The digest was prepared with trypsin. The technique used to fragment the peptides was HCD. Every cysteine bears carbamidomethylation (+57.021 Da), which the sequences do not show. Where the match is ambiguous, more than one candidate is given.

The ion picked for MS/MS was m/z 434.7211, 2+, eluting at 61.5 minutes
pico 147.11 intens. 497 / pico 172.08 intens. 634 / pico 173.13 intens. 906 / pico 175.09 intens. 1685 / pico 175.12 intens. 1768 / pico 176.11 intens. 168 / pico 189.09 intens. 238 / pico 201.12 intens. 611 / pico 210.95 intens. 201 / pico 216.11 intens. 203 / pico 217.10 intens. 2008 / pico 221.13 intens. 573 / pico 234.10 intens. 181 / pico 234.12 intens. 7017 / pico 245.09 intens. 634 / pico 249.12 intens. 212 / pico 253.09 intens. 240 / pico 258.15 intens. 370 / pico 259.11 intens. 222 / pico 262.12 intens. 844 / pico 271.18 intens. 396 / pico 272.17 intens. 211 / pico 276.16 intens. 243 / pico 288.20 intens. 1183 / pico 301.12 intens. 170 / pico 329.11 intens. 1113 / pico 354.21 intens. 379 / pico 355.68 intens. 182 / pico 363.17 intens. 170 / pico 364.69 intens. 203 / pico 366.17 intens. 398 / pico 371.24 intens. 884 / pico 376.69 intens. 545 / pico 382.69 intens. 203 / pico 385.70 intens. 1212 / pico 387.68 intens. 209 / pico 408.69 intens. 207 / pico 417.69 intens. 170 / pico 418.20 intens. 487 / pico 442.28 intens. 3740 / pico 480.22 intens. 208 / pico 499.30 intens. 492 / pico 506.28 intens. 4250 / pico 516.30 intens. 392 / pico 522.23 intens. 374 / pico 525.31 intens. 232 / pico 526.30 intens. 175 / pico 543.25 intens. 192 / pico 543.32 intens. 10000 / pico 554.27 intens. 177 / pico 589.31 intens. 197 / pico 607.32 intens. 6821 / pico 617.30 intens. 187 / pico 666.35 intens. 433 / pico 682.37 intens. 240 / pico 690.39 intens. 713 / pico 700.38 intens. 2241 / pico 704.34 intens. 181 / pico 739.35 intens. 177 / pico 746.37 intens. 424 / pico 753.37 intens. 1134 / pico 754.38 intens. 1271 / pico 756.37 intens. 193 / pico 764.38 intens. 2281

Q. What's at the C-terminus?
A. R, arginine.

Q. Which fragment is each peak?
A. [(175.12, "y1 +R"), (288.20, "y2 +L"), (506.28, "y4 +AM[Oxidation]"), (607.32, "y5 +T"), (262.12, "b2 +NF"), (363.17, "b3 +T"), (271.18, "y2-NH3"), (371.24, "y3-CH4SO"), (442.28, "y4-CH4SO"), (543.32, "y5-CH4SO"), (589.31, "y5-H2O"), (690.39, "y6-CH4SO"), (245.09, "b2-NH3"), (234.12, "a2")]

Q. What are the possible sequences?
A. NFTAM[Oxidation]LR 99%

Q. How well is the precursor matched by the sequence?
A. The m/z should be 434.7209 in theory, so the error is +0.4 ppm.

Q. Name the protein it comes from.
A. Malate dehydrogenase (mdh, P61973, Bdellovibrio bacteriovorus), residues 156 to 162.